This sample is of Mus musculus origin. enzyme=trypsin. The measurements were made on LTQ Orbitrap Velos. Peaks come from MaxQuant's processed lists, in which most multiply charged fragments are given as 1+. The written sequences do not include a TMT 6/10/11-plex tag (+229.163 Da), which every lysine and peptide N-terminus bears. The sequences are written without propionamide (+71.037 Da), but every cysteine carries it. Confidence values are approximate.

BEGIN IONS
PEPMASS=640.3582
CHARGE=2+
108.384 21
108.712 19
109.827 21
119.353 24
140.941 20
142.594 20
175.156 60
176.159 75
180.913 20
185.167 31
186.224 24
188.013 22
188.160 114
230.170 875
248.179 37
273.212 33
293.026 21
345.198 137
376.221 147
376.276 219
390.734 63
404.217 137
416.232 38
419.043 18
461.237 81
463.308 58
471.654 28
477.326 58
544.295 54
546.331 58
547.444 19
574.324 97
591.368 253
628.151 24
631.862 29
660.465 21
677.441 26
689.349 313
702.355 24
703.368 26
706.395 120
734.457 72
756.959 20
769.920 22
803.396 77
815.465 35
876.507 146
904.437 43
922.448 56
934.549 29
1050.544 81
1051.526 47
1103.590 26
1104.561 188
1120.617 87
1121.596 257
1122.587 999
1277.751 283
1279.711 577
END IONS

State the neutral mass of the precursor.
Computed: 1278.702 Da. Method: (m/z − 1.00728) × 2.

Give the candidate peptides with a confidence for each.
CGLDNTK
Confidence: 0.99

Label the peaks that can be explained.
230.17: tag ion; 376.22: a1; 376.28: y1; 404.22: b1; 461.24: b2; 477.33: y2; 546.33: a3; 574.32: b3; 591.37: y3; 689.35: b4; 706.40: y4; 803.40: b5; 876.51: y6; 904.44: b6; 1279.71: parent

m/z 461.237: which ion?
The ion b2 accounts for m/z 461.237: the first 2 residues (CG), charge 1+.